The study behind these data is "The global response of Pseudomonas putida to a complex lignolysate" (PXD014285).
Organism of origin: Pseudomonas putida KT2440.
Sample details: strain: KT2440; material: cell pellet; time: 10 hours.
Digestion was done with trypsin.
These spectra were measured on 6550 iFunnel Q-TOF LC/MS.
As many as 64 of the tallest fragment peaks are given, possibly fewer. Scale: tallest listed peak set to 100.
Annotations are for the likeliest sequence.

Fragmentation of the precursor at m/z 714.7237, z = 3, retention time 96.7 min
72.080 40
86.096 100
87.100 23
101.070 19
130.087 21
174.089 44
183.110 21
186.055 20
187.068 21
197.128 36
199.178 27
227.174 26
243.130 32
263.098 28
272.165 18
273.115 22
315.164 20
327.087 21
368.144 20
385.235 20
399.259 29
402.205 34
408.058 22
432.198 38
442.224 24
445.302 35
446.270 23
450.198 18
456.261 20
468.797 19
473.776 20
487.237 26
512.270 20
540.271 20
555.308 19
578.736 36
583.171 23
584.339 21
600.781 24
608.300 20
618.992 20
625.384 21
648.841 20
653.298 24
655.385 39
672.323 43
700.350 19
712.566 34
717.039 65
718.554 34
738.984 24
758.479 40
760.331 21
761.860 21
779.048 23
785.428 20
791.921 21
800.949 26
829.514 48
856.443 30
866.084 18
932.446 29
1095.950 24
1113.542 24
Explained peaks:
y7: 758.479
y8 +A: 829.514
b6: 672.323
b8 +AL: 856.443
b10 +QE: 1113.542
y1-NH3: 130.087
a2: 174.089
internal-LATI: 399.259
imm V: 72.080
imm L/I: 86.096
imm Q: 101.070
imm L/I+i: 87.100
Candidate peptides: {"SNEVLEALQESLATIVQAVK": 0.50}